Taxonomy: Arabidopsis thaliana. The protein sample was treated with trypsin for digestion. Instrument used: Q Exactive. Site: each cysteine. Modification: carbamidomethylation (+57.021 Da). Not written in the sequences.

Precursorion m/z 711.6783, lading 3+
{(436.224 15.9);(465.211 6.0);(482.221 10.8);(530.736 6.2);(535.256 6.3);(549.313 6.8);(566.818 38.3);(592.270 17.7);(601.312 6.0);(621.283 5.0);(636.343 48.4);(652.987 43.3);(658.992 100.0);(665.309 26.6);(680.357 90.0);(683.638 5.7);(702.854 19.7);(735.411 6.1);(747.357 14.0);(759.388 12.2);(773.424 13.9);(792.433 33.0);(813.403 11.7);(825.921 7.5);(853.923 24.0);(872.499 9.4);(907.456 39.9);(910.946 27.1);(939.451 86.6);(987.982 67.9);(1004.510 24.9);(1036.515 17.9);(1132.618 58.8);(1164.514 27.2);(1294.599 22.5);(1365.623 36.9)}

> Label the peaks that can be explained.
  436.224 y4
  549.313 y5
  636.343 y6
  735.411 y7
  792.433 y8
  907.456 y9
  1036.515 y10
  1294.599 y12
  1365.623 y13
  747.357 y14^2
  853.923 y17^2
  910.946 y18^2
  939.451 y19^2
  987.982 y20^2
  658.992 y20^3

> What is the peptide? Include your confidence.
ASPGNGGVKAEEEDGVSLGTMK
Est. probability: 0.99
Other possibilities: none found